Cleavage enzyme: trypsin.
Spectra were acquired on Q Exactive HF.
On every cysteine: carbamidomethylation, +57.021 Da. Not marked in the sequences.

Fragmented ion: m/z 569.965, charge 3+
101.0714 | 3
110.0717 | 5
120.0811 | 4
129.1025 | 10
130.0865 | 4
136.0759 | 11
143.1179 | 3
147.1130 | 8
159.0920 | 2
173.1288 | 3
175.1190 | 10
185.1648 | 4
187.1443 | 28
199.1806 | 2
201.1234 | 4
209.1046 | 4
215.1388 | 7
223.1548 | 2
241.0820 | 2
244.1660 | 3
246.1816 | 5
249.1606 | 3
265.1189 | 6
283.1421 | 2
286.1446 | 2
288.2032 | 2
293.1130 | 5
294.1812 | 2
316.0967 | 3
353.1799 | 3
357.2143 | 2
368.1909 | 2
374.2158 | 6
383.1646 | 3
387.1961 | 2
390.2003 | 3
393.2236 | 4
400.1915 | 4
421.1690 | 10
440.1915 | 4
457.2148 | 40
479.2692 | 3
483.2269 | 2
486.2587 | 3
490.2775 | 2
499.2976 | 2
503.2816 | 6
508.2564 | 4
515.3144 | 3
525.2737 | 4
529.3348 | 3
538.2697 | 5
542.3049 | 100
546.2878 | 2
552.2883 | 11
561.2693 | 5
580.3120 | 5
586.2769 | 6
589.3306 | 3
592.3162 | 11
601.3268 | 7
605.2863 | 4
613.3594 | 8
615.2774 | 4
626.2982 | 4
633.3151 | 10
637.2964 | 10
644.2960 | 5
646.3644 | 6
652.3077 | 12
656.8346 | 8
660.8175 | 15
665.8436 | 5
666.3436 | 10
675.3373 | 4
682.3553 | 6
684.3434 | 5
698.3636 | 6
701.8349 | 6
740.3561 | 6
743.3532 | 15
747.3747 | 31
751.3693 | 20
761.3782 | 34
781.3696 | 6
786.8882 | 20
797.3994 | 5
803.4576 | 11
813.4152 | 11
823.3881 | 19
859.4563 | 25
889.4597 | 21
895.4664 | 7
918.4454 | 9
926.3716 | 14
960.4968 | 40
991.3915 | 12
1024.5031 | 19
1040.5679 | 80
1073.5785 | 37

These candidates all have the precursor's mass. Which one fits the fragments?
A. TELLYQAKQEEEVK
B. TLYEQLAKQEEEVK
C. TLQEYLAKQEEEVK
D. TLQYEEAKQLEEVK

Option B. Matched b and y ions per candidate: 6 for A, 11 for B, 9 for C and 5 for D.

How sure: 0.99
Peak annotations: {"960.4968": "y8", "1073.5785": "y9", "761.3782": "y6", "747.3747": "y12(2+)", "187.1443": "a2", "889.4597": "y7", "743.3532": "y6-H2O", "592.3162": "y10-H2O(2+)", "136.0759": "immonium Y", "129.1025": "y1-H2O", "633.3151": "y5", "421.1690": "int YEQ", "656.8346": "y11-H2O(2+)", "147.1130": "y1", "601.3268": "y10(2+)", "215.1388": "b2", "665.8436": "y11(2+)", "246.1816": "y2", "130.0865": "y1-NH3", "486.2587": "y4-H2O", "101.0714": "immonium Q", "357.2143": "y3-H2O"}